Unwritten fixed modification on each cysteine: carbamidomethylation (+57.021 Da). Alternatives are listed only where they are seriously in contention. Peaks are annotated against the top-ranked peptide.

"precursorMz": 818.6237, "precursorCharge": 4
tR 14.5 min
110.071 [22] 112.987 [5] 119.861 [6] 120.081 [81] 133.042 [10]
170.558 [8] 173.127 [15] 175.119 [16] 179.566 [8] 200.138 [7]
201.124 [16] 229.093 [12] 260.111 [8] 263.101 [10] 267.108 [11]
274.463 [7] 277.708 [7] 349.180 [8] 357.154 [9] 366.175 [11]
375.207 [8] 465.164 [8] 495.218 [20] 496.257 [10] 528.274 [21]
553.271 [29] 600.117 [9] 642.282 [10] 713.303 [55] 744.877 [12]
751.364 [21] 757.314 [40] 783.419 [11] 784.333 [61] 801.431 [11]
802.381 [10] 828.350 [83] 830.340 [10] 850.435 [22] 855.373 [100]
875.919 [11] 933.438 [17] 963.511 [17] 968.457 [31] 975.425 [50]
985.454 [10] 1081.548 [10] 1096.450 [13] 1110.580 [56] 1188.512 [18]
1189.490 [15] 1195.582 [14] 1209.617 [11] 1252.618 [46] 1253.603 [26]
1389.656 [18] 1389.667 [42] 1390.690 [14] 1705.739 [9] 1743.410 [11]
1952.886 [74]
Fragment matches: [(175.119, "y1"), (349.180, "y3"), (496.257, "y4"), (553.271, "y5"), (713.303, "y6"), (357.154, "y6(2+)"), (784.333, "y7"), (855.373, "y8"), (968.457, "y9"), (1081.548, "y10"), (1195.582, "y11"), (1252.618, "y12"), (1389.667, "y13"), (744.877, "y14(2+)"), (802.381, "y15(2+)"), (875.919, "y16(2+)"), (933.438, "y17(2+)"), (1952.886, "y18"), (366.175, "b3"), (495.218, "b4"), (642.282, "b5"), (757.314, "b6"), (828.350, "b7"), (975.425, "b8"), (1188.512, "b11-H2O"), (201.124, "a2"), (263.101, "FD internal"), (267.108, "EH internal"), (465.164, "SDFD internal"), (110.071, "H immonium"), (120.081, "F immonium"), (133.042, "C(cam) immonium")]
Assignment: VEHEFDAFSGSLSDFDVHGNLLAACGFSSR
Confidence: 99%
Modified residues: only the fixed ones | Formula: C143H207N39O48S | Calculated monoisotopic mass: 3270.4676 Da | Precursor mass error: -0.6 ppm | Matched intensity: 70% | Precursor neutral mass: 3270.466 Da | Stretches of unproven order: V1-H3, S9-L12

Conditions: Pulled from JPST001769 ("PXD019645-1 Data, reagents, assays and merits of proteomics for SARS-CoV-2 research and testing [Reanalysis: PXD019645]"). Peptides were generated by digestion with trypsin. Acquisition instrument: Orbitrap Fusion Lumos.